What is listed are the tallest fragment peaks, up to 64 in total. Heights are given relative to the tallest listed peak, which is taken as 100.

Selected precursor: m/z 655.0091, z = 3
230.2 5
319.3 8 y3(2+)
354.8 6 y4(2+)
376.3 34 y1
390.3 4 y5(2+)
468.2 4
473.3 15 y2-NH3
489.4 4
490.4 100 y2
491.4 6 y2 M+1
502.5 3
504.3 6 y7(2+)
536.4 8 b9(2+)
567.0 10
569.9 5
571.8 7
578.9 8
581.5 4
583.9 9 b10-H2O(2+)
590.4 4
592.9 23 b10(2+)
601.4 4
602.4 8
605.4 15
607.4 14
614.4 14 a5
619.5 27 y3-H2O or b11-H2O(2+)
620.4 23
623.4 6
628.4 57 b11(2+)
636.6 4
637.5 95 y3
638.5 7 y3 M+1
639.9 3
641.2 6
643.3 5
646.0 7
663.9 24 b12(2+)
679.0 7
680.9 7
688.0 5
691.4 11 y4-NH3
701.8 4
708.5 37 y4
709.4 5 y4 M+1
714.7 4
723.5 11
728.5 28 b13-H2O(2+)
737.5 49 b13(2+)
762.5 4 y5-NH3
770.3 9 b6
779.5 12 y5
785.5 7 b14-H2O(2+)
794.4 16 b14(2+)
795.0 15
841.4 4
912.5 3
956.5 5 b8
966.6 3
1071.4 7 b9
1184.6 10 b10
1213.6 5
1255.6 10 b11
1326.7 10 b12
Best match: FEEHVQSVDIAAFNK[TMT6plex], near certain, 99%
Formula: C86[13C]4H136N21[15N]O27 | Calculated monoisotopic mass: 1962.0050 Da | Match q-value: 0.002 | Source protein: Elongation factor 1-delta (EEF1D, P29692) | Location: 266-280 | Taxon: Homo sapiens | Measured neutral mass: 1962.005 Da | Stretches of unproven order: F1-Q6, S7-V8

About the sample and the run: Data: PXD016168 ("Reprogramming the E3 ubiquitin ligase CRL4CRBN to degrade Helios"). The sample was obtained from Homo sapiens. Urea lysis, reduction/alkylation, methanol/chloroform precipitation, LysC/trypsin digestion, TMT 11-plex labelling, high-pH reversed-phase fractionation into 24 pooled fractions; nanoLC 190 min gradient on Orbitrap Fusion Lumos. The sample: run type: fraction series; strain: Jurkat; material: cells; health: T-cell acute lymphoblastic leukemia cell line; time: 4 hours; tmt channels: vehicle (DMSO) x3, ALV1 1 µM, ALV2 1 µM; fraction: 9. Peptides were produced with trypsin as the protease. Data were collected with CID fragmentation on Orbitrap Fusion Lumos. The fragment scans are low resolution (about ±0.5 m/z).